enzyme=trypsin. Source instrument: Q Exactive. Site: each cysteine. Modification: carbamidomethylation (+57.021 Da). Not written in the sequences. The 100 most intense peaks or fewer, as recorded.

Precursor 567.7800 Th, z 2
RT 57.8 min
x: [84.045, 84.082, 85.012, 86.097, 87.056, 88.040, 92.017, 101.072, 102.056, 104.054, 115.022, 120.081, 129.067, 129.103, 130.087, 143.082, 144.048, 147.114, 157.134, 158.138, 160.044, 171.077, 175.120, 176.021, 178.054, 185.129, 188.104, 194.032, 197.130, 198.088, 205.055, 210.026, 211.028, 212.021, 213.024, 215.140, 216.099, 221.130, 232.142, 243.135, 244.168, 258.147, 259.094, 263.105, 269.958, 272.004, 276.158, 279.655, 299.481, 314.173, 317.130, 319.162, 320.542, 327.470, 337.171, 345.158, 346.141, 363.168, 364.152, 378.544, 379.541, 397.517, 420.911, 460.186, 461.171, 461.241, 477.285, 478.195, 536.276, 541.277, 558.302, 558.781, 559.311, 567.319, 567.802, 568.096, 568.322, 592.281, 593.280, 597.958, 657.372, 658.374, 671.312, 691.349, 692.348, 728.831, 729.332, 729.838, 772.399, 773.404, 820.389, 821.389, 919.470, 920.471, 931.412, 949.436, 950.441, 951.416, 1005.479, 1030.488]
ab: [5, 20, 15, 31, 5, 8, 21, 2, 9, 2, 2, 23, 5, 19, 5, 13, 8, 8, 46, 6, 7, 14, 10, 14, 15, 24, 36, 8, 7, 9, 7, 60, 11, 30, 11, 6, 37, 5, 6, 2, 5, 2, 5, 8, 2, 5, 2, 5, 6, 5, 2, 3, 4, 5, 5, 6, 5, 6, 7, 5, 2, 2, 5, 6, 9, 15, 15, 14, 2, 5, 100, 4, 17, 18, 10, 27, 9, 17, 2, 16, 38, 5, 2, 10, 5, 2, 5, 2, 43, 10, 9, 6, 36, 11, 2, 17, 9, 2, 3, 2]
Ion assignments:
  84.045 Q-NH3 immonium
  87.056 a1
  88.040 D immonium
  101.072 Q immonium
  120.081 F immonium
  175.120 y1
  188.104 a2
  197.130 int VP
  198.088 b2-H2O
  216.099 b2
  232.142 y2
  263.105 int FD
  279.655 y5++
  345.158 b3-H2O
  346.141 b3-NH3
  363.168 b3
  364.152 int TFD
  460.186 b4-H2O
  461.171 b4-NH3
  478.195 b4
  541.277 y5-NH3
  558.302 y5
  558.781 precursor-H2O++
  657.372 y6
  658.374 y6 isotope
  772.399 y7
  773.404 y7 isotope
  919.470 y8
  920.471 y8 isotope
Assignment: NTFDVPTQGR - 99%
Formula: C48H75N15O17; Precursor error: -1.0 ppm; Backbone bonds with an ion: 6 of 9; Observed mass: 1133.545 Da; Order taken from the database: N1-T2, P6-Q8